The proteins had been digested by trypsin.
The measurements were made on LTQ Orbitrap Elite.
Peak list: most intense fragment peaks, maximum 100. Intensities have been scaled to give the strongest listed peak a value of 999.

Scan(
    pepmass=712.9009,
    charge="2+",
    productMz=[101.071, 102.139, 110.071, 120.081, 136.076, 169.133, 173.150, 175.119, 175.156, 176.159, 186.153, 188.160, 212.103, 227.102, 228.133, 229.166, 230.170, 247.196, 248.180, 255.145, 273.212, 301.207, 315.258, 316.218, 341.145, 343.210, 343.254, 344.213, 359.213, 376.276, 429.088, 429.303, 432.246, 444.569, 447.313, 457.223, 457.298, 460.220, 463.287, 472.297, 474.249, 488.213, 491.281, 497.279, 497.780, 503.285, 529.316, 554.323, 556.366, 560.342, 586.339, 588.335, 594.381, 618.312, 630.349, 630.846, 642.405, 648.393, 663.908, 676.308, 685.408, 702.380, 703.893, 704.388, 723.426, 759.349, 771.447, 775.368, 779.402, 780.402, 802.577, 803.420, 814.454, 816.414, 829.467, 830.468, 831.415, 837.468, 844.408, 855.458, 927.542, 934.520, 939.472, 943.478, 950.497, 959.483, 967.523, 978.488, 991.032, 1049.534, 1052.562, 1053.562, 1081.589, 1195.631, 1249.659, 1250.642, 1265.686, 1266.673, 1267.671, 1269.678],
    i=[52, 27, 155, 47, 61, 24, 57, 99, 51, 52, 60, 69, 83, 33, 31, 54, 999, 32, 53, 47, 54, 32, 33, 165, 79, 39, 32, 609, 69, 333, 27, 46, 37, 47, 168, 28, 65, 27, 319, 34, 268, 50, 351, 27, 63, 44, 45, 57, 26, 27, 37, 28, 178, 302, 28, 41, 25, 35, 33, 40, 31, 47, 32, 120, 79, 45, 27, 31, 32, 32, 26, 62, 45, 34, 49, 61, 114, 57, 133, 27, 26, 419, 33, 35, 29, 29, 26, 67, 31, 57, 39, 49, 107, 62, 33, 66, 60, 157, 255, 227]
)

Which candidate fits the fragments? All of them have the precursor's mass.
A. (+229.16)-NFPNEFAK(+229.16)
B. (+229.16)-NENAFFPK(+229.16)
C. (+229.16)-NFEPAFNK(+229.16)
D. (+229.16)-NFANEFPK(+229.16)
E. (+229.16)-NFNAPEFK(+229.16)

Answer: A

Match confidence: 99%
What each peak is: 120.081 -> imm. F; 212.103 -> internal-PN; 230.170 -> tag ion; 316.218 -> a1; 341.145 -> internal-PNE; 344.213 -> b1; 376.276 -> y1; 429.303 -> y2-H2O; 447.313 -> y2; 463.287 -> a2; 488.213 -> internal-FPNE; 491.281 -> b2; 560.342 -> a3; 588.335 -> b3; 594.381 -> y3; 702.380 -> b4; 703.893 -> parent-H2O^2; 704.388 -> parent-NH3^2; 723.426 -> y4; 803.420 -> a5; 831.415 -> b5; 837.468 -> y5; 934.520 -> y6; 950.497 -> a6; 978.488 -> b6; 1049.534 -> b7; 1081.589 -> y7